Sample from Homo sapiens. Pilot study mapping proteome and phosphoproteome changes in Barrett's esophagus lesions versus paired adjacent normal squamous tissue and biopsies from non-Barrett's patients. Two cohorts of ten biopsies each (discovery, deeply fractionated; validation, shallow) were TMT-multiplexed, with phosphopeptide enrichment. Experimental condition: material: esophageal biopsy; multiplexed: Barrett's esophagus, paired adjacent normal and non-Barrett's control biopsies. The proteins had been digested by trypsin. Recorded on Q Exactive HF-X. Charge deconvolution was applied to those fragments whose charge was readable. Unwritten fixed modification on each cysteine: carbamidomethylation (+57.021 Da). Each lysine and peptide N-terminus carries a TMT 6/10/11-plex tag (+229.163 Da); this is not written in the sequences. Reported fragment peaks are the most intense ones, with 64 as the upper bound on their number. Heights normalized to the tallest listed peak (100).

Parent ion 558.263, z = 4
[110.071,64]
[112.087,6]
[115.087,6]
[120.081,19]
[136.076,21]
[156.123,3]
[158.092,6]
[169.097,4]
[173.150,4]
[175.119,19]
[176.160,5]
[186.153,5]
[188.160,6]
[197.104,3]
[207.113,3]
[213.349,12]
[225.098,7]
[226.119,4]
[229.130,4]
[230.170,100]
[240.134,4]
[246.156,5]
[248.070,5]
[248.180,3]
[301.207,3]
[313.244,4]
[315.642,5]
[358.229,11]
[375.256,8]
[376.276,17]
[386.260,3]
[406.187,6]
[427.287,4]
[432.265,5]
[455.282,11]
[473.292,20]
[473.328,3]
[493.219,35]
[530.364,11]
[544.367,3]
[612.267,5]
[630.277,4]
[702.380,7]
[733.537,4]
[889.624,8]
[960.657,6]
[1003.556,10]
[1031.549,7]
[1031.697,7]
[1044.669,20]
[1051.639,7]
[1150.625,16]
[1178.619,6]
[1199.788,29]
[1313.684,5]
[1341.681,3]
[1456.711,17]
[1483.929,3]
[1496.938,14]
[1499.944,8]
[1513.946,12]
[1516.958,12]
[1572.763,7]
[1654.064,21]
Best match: TTMRPQSFYDGSHSCAR
Confidence: 99%
Theoretical neutral mass: 2229.0258 Da; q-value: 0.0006; Protein: S-methyl-5'-thioadenosine phosphorylase (MTAP, Q13126); Taxon: Homo sapiens
Peak assignments: 110.071 [imm. H], 112.087 [imm. R-NH3], 120.081 [imm. F], 136.076 [imm. Y], 158.092 [y1-NH3+], 175.119 [y1+], 229.130 [y2-NH3+], 230.170 [cleaved tag], 246.156 [y2+], 315.642 [y5++], 406.187 [y3+], 432.265 [b2+], 493.219 [y4+], 612.267 [y5-H2O+], 630.277 [y5+], 702.380 [b4-NH3+], 1003.556 [a7+], 1031.549 [b7+], 1150.625 [a8+], 1178.619 [b8+], 1313.684 [a9+], 1341.681 [b9+], 1456.711 [b10+]